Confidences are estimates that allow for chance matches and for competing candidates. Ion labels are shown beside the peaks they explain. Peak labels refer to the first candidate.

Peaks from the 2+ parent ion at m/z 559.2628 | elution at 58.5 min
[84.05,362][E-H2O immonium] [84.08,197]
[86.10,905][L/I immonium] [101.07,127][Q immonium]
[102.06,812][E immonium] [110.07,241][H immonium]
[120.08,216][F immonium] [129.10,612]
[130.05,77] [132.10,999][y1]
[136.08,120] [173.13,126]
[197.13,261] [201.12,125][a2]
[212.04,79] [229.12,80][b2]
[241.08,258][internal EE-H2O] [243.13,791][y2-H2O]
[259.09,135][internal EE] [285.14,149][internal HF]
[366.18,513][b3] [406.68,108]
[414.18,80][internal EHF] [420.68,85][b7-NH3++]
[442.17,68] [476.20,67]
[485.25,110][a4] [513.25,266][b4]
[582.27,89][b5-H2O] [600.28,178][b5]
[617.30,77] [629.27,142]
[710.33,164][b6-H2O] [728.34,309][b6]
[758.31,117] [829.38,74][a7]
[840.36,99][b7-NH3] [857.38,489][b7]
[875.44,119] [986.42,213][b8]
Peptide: VEHFSQEEL (0.99)
Mass error: +2.1 ppm
Share of listed intensity explained: 78%
Bond coverage: 7 of 8
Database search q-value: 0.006
Source protein: CDK5 regulatory subunit-associated protein 2 (CDK5RAP2, Q96SN8)
Organism: Homo sapiens
Neutral mass: 1116.511 Da

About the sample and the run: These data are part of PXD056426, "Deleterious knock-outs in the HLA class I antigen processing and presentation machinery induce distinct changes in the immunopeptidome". Derived from Homo sapiens. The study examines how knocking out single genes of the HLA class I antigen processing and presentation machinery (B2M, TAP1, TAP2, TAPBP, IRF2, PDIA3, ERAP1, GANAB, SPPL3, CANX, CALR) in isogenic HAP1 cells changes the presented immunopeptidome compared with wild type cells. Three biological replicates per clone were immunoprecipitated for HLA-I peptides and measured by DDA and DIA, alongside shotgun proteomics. The sample: strain: HAP1; material: cultured cells; extract: HLA class I immunopeptides (W6/32 immunoprecipitation). The peptides went into the measurement without being digested by a protease. Data were collected with HCD fragmentation on Q Exactive HF.